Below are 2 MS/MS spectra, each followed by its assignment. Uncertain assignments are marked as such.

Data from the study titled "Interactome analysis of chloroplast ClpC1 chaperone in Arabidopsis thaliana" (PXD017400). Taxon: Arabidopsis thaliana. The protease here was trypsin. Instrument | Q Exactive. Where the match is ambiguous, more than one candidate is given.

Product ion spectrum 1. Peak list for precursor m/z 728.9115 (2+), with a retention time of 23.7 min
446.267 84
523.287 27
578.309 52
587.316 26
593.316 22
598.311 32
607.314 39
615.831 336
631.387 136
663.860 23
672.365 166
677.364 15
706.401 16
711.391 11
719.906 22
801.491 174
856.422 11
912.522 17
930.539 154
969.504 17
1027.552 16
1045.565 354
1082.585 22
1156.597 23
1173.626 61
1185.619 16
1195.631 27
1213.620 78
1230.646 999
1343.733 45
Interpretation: IIGQDEAVK(cam)AISR, probable
Protein match: Chaperone protein ClpC1, chloroplastic (CLPC1, Q9FI56)
Precursor neutral mass: 1455.808 Da
Stretches of unproven order: A7-V8, I11-R13
Peaks accounted for:
* 446.267 = y4
* 523.287 = y9++
* 578.309 = y10-H2O++
* 587.316 = y10++
* 607.314 = y11-NH3++
* 615.831 = y11++
* 631.387 = y5
* 663.860 = y12-NH3++
* 672.365 = y12++
* 719.906 = prec-H2O++
* 801.491 = y7
* 912.522 = y8-H2O
* 930.539 = y8
* 1027.552 = y9-H2O
* 1045.565 = y9
* 1082.585 = b10
* 1156.597 = y10-NH3
* 1173.626 = y10
* 1213.620 = y11-NH3
* 1230.646 = y11
* 1343.733 = y12

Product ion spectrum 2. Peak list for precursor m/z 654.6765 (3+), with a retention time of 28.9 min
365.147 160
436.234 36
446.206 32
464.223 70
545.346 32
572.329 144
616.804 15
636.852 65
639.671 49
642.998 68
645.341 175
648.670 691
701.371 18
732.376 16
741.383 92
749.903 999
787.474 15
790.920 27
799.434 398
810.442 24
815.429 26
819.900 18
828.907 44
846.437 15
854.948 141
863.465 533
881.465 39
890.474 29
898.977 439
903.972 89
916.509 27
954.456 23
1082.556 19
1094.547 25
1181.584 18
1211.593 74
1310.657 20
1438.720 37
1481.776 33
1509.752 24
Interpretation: (fo)-HAQVPEEARELEKELR, favoured
Precursor neutral mass: 1961.008 Da
Peaks accounted for:
* 436.234 = a4
* 446.206 = b4-H2O
* 464.223 = b4
* 545.346 = y4
* 572.329 = y9++
* 636.852 = y10++
* 648.670 = prec-H2O+++
* 701.371 = y11++
* 741.383 = y12-NH3++
* 749.903 = y12++
* 787.474 = y6
* 790.920 = y13-NH3++
* 799.434 = y13++
* 828.907 = b14-H2O++
* 854.948 = y14-NH3++
* 863.465 = y14++
* 890.474 = y15-NH3++
* 898.977 = y15++
* 916.509 = y7
* 1481.776 = y12-NH3